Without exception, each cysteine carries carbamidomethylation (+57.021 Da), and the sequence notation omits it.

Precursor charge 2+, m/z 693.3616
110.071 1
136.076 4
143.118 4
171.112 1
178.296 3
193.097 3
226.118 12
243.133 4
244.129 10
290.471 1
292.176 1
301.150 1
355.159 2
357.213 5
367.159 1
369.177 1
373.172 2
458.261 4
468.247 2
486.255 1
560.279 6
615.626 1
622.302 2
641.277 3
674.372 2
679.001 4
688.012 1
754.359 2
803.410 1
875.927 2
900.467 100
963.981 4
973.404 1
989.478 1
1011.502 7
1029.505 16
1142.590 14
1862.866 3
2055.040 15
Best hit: GSVLEPEGT[+27.9949]VEIK
Probability correct: 35%
Neutral mass: 1384.709 Da
Fragment matches: 900.467 y8, 1029.505 y9, 1142.590 y10, 226.118 b3-H2O, 244.129 b3, 1011.502 y9-H2O, 357.213 b4, 243.133 internal LE, 458.261 a5, 641.277 internal PEGT[+27.9949]VE, 674.372 y6, 468.247 b5-H2O, 486.255 b5, 803.410 y7

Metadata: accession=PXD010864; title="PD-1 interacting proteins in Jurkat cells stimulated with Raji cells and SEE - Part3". Sample organism: Homo sapiens. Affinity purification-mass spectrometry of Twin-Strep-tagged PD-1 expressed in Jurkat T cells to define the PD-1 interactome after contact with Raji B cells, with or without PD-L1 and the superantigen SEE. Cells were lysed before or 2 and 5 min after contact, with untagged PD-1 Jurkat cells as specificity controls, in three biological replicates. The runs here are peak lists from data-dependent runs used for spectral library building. The sample: strain: Jurkat T cells with Raji B cells; material: cell lysate; extract: Strep-Tactin affinity purification of PD-1 complexes. enzyme=trypsin. The instrument was Orbitrap Fusion Lumos. Note that fragments of known charge are reported as if singly charged.